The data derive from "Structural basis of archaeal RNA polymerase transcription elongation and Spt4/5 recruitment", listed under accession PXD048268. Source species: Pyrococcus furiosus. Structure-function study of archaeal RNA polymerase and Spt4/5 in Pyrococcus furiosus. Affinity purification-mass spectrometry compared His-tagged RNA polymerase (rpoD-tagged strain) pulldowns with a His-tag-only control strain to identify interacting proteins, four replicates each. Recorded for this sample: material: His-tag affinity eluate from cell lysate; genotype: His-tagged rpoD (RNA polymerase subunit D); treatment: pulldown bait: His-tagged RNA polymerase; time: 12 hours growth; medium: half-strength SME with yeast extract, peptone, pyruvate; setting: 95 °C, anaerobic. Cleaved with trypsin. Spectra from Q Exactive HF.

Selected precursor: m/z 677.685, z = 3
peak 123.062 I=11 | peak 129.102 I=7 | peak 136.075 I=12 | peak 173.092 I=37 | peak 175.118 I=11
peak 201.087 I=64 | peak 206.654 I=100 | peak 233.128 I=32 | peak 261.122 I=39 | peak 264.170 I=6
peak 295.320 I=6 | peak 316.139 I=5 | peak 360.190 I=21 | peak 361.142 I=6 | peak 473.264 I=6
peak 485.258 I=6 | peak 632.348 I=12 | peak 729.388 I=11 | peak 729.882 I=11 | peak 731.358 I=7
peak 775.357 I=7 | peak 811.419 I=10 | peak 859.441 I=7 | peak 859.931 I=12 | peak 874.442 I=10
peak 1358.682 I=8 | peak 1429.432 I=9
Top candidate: AELPYVLEEIVKNNEDR - 0.90
PTMs: none | Chemical formula: C89H143N23O31 | Cleavages seen: 7 of 16 | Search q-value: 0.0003 | Protein match: DUF655 domain-containing protein (PFDSM3638_09365, A0A5C0XXH2) | Organism: Pyrococcus furiosus
Peak labels:
136.075 imm(Y)
173.092 a(2)
175.118 y(1)
201.087 b(2)
360.190 int(PYV)
485.258 y(8)-18^2
729.388 y(12)^2
731.358 int(PYVLEE)
775.357 y(6)
859.441 y(14)^2
874.442 y(7)
1358.682 y(11)